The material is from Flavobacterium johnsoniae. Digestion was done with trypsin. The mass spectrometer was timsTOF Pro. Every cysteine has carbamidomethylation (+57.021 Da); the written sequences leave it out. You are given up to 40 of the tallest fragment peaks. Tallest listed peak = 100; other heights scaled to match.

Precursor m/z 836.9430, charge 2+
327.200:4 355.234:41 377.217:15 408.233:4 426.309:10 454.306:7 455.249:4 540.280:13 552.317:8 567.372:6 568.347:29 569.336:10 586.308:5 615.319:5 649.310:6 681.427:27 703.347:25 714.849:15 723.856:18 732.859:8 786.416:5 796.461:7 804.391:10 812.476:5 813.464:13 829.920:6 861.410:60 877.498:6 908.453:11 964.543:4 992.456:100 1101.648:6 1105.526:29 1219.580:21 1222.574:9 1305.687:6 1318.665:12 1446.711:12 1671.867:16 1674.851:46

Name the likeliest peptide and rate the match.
{"IIQVNLMGTYYTTR": 0.99}

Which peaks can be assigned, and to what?
y8 992.456, y7 861.410, b3 355.234, y9 1105.526, b5 568.347, b6 681.427, y5 703.347, y10 1219.580, y12 2+ 723.856, y12-H2O 2+ 714.849, y3 377.217, y4 540.280, y12 1446.711, y11 1318.665, y6 804.391, a4 426.309, b4 454.306, b7 812.476

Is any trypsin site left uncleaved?
Zero.

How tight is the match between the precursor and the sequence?
The calculated m/z comes out at 836.9400, for an error of +3.6 ppm.

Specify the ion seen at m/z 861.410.
You are looking at y7 at m/z 861.410, which corresponds to the last 7 residues (GTYYTTR), charge 1+.

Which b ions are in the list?
b3, b4, b5, b6 and b7.